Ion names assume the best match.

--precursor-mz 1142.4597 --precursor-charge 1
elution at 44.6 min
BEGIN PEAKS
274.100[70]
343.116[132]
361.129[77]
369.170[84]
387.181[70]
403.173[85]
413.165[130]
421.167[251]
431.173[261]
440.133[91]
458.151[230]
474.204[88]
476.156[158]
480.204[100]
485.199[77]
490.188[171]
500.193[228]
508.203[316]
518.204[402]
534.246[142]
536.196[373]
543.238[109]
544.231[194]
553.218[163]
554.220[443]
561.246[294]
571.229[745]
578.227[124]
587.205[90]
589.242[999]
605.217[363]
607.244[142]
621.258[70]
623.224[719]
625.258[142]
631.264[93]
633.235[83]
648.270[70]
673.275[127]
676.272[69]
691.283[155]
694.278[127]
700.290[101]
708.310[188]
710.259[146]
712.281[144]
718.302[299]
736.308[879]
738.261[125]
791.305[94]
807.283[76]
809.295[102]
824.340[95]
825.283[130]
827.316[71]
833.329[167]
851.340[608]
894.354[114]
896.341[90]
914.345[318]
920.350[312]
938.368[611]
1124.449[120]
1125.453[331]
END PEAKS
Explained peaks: 554.22: y4; 625.26: y5 +A; 712.28: y6 +S; 827.32: y7 +D; 914.35: y8 +S; 431.17: b4; 518.20: b5 +S; 589.24: b6 +A; 736.31: b7 +F; 851.34: b8 +D; 938.37: b9 +S; 607.24: y5-H2O; 694.28: y6-H2O; 809.30: y7-H2O; 896.34: y8-H2O; 500.19: b5-H2O; 571.23: b6-H2O; 718.30: b7-H2O; 833.33: b8-H2O; 920.35: b9-H2O; 403.17: a4; 561.25: a6; 708.31: a7; 1124.45: p-H2O; 274.10: int. DSA; 361.13: int. SDSA; 421.17: int. DSAF
Leading candidate: DISDSAFDSW
Assignment confidence: confident, 99%
Modified residues: none
Elemental formula: C50H67N11O20
Mass error: -3.5 ppm
Explained intensity: 58%
Backbone bonds with an ion: 8 of 9
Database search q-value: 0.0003
Protein: F-box/LRR-repeat protein 5 (FBXL5, Q9UKA1)
Protein positions: 367-376
Protein's organism: Homo sapiens
Residues whose order the peaks leave open: D1-I2

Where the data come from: Organism of origin: Homo sapiens. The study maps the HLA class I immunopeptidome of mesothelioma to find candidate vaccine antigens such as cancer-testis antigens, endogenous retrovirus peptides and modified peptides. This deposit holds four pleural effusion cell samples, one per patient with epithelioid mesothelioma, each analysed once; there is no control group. Sample details: material: pleural effusion cells; clinical group: epithelioid malignant pleural mesothelioma; extract: HLA class I peptides (W6/32 immunoprecipitation). Data were acquired on peptides that had not been treated with a protease. Spectra were acquired on Bruker Daltonics timsTOF series.